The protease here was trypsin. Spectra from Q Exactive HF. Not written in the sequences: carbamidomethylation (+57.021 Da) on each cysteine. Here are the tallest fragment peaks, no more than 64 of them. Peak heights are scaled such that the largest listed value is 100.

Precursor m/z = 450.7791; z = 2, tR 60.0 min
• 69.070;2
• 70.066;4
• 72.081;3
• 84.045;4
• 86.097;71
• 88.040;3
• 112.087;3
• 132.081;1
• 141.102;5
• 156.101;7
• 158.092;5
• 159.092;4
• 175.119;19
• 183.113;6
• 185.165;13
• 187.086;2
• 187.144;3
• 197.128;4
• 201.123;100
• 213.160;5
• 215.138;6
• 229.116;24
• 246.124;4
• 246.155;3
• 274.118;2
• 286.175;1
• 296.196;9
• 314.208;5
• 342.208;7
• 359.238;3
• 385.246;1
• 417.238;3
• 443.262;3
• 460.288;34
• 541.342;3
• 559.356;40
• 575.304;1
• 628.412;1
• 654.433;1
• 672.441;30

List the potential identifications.
DIIVTLAR
Confidence: near certain
Other possibilities: -

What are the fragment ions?
201.123 = a2, 86.097 = immonium L/I, 559.356 = y5, 460.288 = y4, 672.441 = y6, 229.116 = b2, 175.119 = y1, 185.165 = internal IV-CO, 342.208 = b3, 215.138 = internal TL, 314.208 = a3, 213.160 = internal IV, 158.092 = y1-NH3, 197.128 = internal TL-H2O, 443.262 = y4-NH3, 359.238 = y3, 112.087 = immonium R-NH3, 72.081 = immonium V, 541.342 = y5-H2O, 187.144 = internal TL-CO, 246.155 = y2, 88.040 = a1, 286.175 = internal TLA, 654.433 = y6-H2O, 385.246 = internal VTLA

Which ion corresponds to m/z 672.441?
The identity of the m/z 672.441 peak is y6: the last 6 residues (IVTLAR), charge 1+.

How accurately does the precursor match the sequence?
Calculated m/z 450.7793 implies an error of -0.4 ppm.

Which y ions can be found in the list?
y1, y2, y3, y4, y5 and y6.